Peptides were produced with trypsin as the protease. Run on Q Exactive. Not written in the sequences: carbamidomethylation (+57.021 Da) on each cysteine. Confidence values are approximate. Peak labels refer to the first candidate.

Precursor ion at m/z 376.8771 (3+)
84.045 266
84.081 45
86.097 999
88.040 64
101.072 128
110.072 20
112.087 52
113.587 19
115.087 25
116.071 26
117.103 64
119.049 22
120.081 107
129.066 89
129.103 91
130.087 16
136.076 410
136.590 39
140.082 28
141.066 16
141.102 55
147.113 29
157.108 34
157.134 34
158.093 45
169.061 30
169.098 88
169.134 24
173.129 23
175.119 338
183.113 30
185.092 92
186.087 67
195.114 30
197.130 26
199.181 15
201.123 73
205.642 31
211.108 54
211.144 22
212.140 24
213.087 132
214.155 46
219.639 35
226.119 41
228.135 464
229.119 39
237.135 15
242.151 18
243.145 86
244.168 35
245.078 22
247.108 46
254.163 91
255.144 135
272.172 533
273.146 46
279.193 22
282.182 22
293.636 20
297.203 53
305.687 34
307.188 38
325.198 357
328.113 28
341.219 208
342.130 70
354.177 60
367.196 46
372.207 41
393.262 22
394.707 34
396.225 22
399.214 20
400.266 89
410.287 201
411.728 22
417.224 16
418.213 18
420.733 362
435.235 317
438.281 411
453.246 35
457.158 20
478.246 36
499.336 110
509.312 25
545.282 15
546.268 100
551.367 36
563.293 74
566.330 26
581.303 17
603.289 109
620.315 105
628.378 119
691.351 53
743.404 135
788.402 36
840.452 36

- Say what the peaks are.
  175.119: y1+ +R | 272.172: y2+ +P | 136.590: y2++ | 435.235: y3+ +Y | 563.293: y4+ +Q | 620.315: y5+ +G | 691.351: y6+ +A | 788.402: y7+ +P | 394.707: y7++ | 228.135: b2+ +VQ | 341.219: b3+ +I | 509.312: b5+ +PA | 566.330: b6+ +G | 157.108: y1-H2O+ | 158.093: y1-NH3+ | 254.163: y2-H2O+ | 255.144: y2-NH3+ | 417.224: y3-H2O+ | 418.213: y3-NH3+ | 545.282: y4-H2O+ | 546.268: y4-NH3+ | 603.289: y5-NH3+ | 211.108: b2-NH3+ | 129.066: int AG | 141.102: int PA-CO | 169.098: int PA | 186.087: int GQ | 211.144: int IP | 214.155: int QI-CO | 226.119: int PAG | 242.151: int QI | 282.182: int IPA | 354.177: int PAGQ | 84.045: imm. Q-NH3 | 86.097: imm. L/I | 101.072: imm. Q | 112.087: imm. R-NH3 | 136.076: imm. Y

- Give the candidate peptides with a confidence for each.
  VQIPAGQYPR
Match confidence: 0.99

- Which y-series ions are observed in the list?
  y1, y2, y3, y4, y5, y6 and y7.

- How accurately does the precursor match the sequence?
  The theoretical m/z is 376.8769, which gives an error of +0.6 ppm.

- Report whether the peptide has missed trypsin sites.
  Missed cleavages: none.